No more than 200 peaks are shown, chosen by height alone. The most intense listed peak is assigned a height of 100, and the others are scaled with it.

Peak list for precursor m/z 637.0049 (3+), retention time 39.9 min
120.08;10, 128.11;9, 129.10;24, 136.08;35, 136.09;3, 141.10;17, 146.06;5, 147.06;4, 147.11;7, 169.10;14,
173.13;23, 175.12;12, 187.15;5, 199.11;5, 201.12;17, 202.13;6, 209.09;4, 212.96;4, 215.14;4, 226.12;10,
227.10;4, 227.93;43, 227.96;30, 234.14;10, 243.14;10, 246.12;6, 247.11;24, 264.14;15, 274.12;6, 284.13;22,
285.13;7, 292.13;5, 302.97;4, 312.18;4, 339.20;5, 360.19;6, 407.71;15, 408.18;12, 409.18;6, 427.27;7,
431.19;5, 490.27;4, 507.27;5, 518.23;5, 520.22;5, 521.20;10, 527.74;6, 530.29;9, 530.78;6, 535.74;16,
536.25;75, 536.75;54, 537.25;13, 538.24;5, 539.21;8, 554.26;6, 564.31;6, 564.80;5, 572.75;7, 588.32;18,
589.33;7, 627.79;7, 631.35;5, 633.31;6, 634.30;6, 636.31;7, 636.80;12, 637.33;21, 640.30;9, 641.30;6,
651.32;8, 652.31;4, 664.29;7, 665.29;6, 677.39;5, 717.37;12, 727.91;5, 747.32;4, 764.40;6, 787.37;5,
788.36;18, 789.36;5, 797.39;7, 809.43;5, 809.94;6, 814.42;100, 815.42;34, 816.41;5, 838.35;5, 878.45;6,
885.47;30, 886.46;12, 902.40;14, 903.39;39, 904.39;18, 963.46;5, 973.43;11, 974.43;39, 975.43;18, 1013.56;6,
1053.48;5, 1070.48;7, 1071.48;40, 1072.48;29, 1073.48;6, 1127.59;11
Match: QYYTLLNKAPEYLHR
Match confidence: confident, 99%
Chemical formula: C89H133N23O24
Calculated mass: 1907.9894 Da
Mass error: +1.8 ppm
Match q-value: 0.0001
Order taken from the database: Q1-Y2, Y12-L13
Labelled peaks: 175.12 (y1), 312.18 (y2), 588.32 (y4), 717.37 (y5), 814.42 (y6), 407.71 (y6²⁺), 885.47 (y7), 1013.56 (y8), 507.27 (y8²⁺), 1127.59 (y9), 564.31 (y9²⁺), 677.39 (y11²⁺), 727.91 (y12²⁺), 809.43 (y13²⁺), 292.13 (b2), 797.39 (y6-NH3), 274.12 (b2-H2O), 538.24 (b4-H2O), 539.21 (b4-NH3), 651.32 (b5-H2O), 652.31 (b5-NH3), 764.40 (b6-H2O), 878.45 (b7-H2O), 264.14 (a2), 136.08 (imm(Y)), 589.33 (y4+i), 815.42 (y6+i)

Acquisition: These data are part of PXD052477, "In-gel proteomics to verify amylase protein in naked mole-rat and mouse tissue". The study covers Mus musculus and Heterocephalus glaber. Sample details: extract: in-gel tryptic digest. Peptides were generated by digestion with trypsin. Acquisition details: instrument Orbitrap Exploris 480, fragmentation HCD.